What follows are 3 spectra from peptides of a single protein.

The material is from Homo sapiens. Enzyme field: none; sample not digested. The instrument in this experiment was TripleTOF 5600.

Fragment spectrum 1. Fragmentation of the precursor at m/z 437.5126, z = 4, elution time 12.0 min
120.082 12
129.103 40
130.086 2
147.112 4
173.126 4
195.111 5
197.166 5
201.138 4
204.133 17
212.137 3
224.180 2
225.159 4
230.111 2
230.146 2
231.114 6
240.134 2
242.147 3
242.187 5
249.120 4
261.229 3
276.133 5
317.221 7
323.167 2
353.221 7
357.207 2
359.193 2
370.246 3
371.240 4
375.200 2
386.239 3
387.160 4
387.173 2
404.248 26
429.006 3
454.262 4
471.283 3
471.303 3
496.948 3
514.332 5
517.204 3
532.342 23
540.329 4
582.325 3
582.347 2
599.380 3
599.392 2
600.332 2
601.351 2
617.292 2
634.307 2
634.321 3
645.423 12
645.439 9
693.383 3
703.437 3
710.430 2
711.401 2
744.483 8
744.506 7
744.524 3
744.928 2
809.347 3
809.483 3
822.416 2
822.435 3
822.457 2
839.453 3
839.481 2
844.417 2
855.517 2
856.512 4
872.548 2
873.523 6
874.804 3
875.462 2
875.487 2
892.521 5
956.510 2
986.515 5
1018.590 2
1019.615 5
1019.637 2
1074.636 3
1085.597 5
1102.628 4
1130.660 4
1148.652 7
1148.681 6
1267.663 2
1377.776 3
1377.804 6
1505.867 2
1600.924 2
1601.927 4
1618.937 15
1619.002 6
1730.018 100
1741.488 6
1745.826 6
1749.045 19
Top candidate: KLQTKEFQVLKSLGK
Match confidence: 0.99
Labelled peaks: imm(F) 120.082, y1-H2O 129.103, y1-NH3 130.086, y1 147.112, y2 204.133, b2-H2O 224.180, b2-NH3 225.159, b2 242.187, y3 317.221, b3-NH3 353.221, internal-TKE 359.193, b3 370.246, internal-FQV 375.200, y4-H2O 386.239, y4 404.248, b4-NH3 454.262, y5-H2O 514.332, y5 532.342, y14^3 540.329, b5 599.392, y6 645.423, b6-H2O 710.430, b6-NH3 711.401, y7 744.506, y13-NH3^2 744.928, y8-NH3 855.517, y8 872.548, b7 875.487, b8-NH3 986.515, y9 1019.615, b9-NH3 1085.597, b9 1102.628, y10-H2O 1130.660, y10 1148.681, y12 1377.804, y13 1505.867, b14 1600.924, y14-NH3 1601.927, y14 1618.937

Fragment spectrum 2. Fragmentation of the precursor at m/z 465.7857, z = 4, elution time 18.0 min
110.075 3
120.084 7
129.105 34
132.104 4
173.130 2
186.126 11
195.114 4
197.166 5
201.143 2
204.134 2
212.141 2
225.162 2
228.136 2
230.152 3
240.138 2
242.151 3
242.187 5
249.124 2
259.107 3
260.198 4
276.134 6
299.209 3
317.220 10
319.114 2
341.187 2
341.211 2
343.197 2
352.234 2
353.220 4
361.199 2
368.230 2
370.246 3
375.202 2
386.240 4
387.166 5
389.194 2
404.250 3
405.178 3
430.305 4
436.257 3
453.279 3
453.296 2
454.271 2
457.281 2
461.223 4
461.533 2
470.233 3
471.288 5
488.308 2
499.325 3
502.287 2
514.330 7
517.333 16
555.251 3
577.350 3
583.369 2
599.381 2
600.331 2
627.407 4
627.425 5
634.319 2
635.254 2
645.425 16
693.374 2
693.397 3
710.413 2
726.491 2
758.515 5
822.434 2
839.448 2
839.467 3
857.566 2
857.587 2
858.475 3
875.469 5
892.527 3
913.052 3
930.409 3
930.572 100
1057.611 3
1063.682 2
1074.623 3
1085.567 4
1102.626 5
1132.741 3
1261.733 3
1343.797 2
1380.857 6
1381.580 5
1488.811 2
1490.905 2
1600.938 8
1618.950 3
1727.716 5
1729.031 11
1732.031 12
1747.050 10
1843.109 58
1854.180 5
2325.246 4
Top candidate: KLQTKEFQVLKSLGKL
Match confidence: 0.99
Labelled peaks: y1 132.104, b2-NH3 225.162, b2 242.187, y2 260.198, y3-H2O 299.209, y3 317.220, internal-LQT 343.197, b3-H2O 352.234, b3-NH3 353.220, b3 370.246, internal-FQV 375.202, internal-KSLG 386.240, internal-EFQ-H2O 387.166, internal-EFQ 405.178, y4 430.305, b4-H2O 453.279, b4-NH3 454.271, p-NH3^4 461.533, b4 471.288, y5-H2O 499.325, b8^2 502.287, y5 517.333, b5 599.381, y6-H2O 627.425, y6 645.425, b6-H2O 710.413, y7 758.515, y8 857.587, b7-NH3 858.475, p^2 930.572, b9 1102.626, y11 1261.733, b11 1343.797, y13 1490.905, b14 1600.938, y14 1618.950, b15 1729.031, y15 1732.031

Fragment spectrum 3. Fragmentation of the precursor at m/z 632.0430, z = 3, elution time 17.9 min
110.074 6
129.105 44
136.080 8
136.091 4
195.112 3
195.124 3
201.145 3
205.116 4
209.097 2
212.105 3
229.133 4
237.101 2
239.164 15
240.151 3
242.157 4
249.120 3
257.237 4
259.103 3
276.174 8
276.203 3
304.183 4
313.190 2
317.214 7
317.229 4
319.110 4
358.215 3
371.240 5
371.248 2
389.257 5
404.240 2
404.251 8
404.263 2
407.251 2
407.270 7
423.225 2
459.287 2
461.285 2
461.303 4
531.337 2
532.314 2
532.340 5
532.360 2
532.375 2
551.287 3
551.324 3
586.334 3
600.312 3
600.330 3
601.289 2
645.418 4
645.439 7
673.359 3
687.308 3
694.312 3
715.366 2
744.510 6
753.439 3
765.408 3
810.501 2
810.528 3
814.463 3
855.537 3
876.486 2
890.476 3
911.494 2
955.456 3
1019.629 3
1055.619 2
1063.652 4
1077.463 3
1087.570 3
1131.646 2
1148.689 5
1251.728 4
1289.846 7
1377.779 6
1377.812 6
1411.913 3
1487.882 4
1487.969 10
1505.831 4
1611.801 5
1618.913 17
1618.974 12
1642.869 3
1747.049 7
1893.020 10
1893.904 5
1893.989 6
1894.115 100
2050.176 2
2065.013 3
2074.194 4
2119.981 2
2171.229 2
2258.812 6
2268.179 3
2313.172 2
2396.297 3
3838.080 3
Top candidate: FKLQTKEFQVLKSLGK
Match confidence: 0.99
Labelled peaks: b2 276.174, y3 317.214, b3-H2O 371.248, b3 389.257, y4 404.251, y5 532.340, y6 645.439, y7 744.510, y13^2 753.439, y8-NH3 855.537, y9 1019.629, y10-NH3 1131.646, y10 1148.689, y12 1377.812, y13-H2O 1487.882, y14 1618.974, y15 1747.049, p 1894.115

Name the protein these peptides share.
Beta-galactoside alpha-2,6-sialyltransferase 1 (ST6GAL1, P15907).

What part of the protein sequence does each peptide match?
FKLQTKEFQVLKSLGK (38-53), KLQTKEFQVLKSLGK (39-53), KLQTKEFQVLKSLGKL (39-54).

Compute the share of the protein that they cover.
They cover 17 of 406 residues (4%).